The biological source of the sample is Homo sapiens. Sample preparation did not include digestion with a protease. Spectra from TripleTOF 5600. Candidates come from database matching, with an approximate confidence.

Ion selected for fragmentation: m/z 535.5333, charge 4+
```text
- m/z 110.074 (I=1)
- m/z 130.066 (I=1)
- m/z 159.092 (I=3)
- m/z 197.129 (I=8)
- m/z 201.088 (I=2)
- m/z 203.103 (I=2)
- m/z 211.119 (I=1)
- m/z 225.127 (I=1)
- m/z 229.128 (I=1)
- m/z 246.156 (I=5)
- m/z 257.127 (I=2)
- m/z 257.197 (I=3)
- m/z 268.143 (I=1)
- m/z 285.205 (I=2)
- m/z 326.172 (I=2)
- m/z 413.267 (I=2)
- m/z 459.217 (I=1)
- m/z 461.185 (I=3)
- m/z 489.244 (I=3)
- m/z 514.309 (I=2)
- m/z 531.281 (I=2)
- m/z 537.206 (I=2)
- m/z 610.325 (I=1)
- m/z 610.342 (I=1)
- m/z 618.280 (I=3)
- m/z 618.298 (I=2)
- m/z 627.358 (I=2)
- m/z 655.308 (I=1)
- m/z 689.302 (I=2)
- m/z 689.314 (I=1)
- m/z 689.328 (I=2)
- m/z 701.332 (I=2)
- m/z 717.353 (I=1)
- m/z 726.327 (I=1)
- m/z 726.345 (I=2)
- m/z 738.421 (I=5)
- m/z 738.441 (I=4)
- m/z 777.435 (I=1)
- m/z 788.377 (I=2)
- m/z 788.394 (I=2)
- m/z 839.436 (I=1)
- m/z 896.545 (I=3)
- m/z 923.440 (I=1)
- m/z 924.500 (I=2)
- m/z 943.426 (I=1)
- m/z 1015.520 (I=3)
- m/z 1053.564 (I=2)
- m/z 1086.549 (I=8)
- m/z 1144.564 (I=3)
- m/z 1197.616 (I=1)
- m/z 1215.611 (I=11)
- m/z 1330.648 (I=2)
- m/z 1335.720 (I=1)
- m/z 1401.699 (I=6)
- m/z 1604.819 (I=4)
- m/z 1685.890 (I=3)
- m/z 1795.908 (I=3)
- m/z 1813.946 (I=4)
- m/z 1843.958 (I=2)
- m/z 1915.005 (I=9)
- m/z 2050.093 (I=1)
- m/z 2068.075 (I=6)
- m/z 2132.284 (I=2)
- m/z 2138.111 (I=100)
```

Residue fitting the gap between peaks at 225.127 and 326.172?
The interval measures 101.045 and matches threonine (T), residue mass 101.048.

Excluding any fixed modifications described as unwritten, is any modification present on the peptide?
Yes (cyclisation to pyroglutamate on the N-terminus).

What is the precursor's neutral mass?
2138.104 Da = 4 × (m/z − 1.00728).

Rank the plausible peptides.
1. [Gln->pyro-Glu]-QITQRKWEAAREAEQRR 0.99

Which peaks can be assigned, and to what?
788.394 y6, 1015.520 y8, 1215.611 y10, 1401.699 y11, 1685.890 y13, 1813.946 y14, 1915.005 y15, 225.127 b2, 326.172 b3, 610.325 b5, 738.421 b6, 924.500 b7, 1053.564 b8, 1197.616 y10-18, 1795.908 y14-18, 197.129 a2, 531.281 precursor-17^4+, 514.309 internal TQRK, 159.092 imm W

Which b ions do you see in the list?
b2, b3, b5, b6, b7 and b8.

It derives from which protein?
HLA class I histocompatibility antigen, B alpha chain (HLA-B, P01889), residues 165 to 181.